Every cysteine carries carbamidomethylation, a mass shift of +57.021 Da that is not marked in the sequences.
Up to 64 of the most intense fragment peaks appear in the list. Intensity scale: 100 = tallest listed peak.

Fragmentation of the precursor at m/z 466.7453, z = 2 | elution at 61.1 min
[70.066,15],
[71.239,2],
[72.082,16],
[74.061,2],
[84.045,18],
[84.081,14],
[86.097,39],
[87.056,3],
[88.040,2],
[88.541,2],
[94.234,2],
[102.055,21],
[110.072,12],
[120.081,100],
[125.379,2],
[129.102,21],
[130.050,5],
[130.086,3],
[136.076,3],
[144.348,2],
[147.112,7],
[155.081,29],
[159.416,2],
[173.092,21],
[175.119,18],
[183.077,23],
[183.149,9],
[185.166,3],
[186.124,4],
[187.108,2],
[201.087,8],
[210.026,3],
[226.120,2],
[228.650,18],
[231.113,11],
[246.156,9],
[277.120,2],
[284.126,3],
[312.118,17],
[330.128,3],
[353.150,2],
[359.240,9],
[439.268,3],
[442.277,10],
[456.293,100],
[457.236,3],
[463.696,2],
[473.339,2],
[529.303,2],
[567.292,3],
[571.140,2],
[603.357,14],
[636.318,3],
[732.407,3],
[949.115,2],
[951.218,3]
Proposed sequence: EAEFPIAR
Confidence in the match: 0.99
Molecular formula: C42H65N11O13 | Theoretical neutral mass: 931.4763 Da | Precursor mass error: -0.3 ppm | Matched intensity: 69% | Bonds covered: 6 of 7 | From protein: DNA translocase FtsK (ftsK, O25722) | Position in protein: 668-675 | Taxon: Helicobacter pylori | Order not shown by the fragments: E1-A2
Fragment annotation:
456.293,y4+
120.081,imm. F
86.097,imm. L/I
183.077,b2-H2O+
173.092,a2+
102.055,a1+
228.650,y4++
175.119,y1+
84.045,imm. E-H2O
312.118,b3-H2O+
70.066,imm. P
603.357,y5+
359.240,y3+
246.156,y2+
201.087,b2+
439.268,y4-NH3+
330.128,b3+
732.407,y6+
277.120,internal EF

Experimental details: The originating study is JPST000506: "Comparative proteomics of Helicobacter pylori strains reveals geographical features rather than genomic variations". Proteolysis: trypsin.